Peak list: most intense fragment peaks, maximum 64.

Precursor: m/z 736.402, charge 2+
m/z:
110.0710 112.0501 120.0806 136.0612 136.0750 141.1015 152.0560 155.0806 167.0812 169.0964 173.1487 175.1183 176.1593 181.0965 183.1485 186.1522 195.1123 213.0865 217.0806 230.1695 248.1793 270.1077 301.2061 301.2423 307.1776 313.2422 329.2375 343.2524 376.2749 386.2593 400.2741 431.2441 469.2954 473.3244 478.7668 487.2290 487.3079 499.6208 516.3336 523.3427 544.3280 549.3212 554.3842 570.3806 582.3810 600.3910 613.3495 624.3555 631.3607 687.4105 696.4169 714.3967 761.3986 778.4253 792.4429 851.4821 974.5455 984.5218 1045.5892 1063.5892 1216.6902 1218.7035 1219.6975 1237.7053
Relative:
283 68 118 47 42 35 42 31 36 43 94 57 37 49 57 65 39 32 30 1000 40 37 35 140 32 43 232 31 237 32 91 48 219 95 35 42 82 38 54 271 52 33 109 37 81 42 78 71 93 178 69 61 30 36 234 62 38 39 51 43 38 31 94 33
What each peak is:
y1 +K[+229.1629]: 376.2749
y2 +F: 523.3427
y5 +PGD: 792.4429
b1 +[+229.1629]-V: 329.2375
b2 +A: 400.2741
y7-H3PO4: 974.5455
y8-H3PO4: 1045.5892
b3-H3PO4: 469.2954
b4-H3PO4: 582.3810
b7-H3PO4: 851.4821
a1: 301.2423
prec-H3PO4²⁺: 687.4105
internal-PGD: 270.1077
imm. F: 120.0806
whole tag: 230.1695
Potential peptides:
* [+229.1629]-VAS[+79.9663]LPGDFK[+229.1629] - firm, 99%
Intensity explained: 53% | Bond coverage: 5 of 8 | Protein: Retinoic acid-induced protein 1 (RAI1, Q7Z5J4) | Location: 803-811 | Species: Homo sapiens

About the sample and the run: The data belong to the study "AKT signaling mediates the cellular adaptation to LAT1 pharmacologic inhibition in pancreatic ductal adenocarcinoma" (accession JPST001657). The sample derives from Homo sapiens. The protease here was trypsin. The measurements were made on Q Exactive.